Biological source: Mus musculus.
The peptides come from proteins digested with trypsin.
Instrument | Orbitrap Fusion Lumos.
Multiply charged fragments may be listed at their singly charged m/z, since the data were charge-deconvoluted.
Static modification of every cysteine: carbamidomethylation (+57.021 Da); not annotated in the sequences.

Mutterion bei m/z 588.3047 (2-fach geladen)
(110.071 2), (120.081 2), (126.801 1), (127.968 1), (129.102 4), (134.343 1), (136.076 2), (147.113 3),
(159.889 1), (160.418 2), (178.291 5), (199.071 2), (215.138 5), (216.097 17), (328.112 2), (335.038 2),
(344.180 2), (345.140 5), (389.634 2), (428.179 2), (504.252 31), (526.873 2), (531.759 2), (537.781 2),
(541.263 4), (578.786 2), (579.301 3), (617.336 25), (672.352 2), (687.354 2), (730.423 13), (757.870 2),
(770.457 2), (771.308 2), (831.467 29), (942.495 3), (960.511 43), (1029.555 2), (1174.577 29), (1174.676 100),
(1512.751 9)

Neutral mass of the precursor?
Neutral mass: 1174.595 Da; formula: (m/z − 1.00728) × 2.

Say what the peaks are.
y4 504.252
y5 617.336
y6 730.423
y7 831.467
y8 960.511
b2 216.097
b3 345.140
b6 672.352
y8-18 942.495
b2-17 199.071
b3-17 328.112
b4-18 428.179
b5-18 541.263
prec-18^2 579.301
internal TL 215.138
internal ETL 344.180

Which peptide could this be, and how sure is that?
SQETLISQNR [0.99]